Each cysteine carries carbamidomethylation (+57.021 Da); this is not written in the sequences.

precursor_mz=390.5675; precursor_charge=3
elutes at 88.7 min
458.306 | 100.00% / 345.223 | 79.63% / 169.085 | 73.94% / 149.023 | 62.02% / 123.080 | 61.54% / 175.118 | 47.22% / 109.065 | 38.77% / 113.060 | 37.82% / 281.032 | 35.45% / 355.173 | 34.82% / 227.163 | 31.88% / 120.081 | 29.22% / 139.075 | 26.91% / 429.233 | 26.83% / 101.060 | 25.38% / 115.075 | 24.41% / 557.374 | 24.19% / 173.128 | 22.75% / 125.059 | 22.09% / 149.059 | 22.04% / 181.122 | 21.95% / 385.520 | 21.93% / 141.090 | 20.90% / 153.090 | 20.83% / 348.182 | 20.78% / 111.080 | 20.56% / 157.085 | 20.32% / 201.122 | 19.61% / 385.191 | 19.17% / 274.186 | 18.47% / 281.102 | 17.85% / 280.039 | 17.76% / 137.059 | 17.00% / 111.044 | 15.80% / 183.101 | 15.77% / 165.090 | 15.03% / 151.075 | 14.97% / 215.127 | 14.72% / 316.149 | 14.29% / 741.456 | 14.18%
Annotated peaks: a2 (173.13), y1 (175.12), b2 (201.12), y2 (274.19), internal SIN(+0.98) (316.15), y3 (345.22), b4 (429.23), y4 (458.31), y5 (557.37), y7 (741.46)
Interpretation: LSIN(+0.98)PSVLAVR, probability 0.98
PTMs: deamidation on N4
Chemical formula: C52H92N14O16
Calculated mass: 1168.6816 Da
Precursor error: -0.8 ppm
Share of listed intensity explained: 31%
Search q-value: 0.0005
From protein: Collagen alpha-6(VI) chain (COL6A6, A0A2B4SLF6)
Precursor neutral mass: 1168.681 Da
Order not fixed by the main ion series: L1-S2, I3-N4, P5-S6

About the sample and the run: In terms of species, the sample is from Stylophora pistillata. The study maps spatial protein–protein interactions among the organic matrix proteins embedded in the skeleton of the stony coral Stylophora pistillata. Cleaned, powdered skeleton was chemically cross-linked with BS3, then decalcified in EDTA, giving EDTA-soluble and EDTA-insoluble protein fractions. Cross-linked peptides were identified by tandem mass spectrometry to build interaction networks. Experimental condition: material: skeleton (cleaned skeletal powder); treatment: BS3 cross-linking; extract: EDTA-insoluble skeletal organic matrix. Digestion of the proteins employed trypsin. Data were collected on Q Exactive HF.